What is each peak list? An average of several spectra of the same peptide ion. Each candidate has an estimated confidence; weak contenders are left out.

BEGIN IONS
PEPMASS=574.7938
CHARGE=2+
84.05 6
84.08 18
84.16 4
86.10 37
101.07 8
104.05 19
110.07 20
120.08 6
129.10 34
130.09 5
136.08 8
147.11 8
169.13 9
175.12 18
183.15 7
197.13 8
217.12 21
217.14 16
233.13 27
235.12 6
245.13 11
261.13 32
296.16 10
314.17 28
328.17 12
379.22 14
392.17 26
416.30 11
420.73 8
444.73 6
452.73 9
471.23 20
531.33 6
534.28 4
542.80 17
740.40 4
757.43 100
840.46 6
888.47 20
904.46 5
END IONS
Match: M[Oxidation]LMPEDKIR
Confidence: 75%
Next best: MLM[Oxidation]PEDKIR, probability 20%
The site of the modification is ambiguous.
From protein: RNA polymerase sigma factor RpoD (rpoD, P00579); Residues: 487-495; Species: Escherichia coli
Marked peaks (best match):
y6 757.43
immonium L/I 86.10
b2 261.13
a2 233.13
b3 392.17
y7 888.47
int(LMPE) 471.23
immonium M 104.05
immonium K-NH3 84.08
y1 175.12
precursor-CH4SO++ 542.80
int(LM-CO) 217.14
y6++ 379.22
b3-CH4SO 328.17
int(LM) 245.13
y3 416.30
b2-CH4SO 197.13
immonium E-H2O 84.05
y4 531.33
y7++ 444.73
y6-NH3 740.40

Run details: The sample material stems from Escherichia coli. Fragmentation mode: HCD.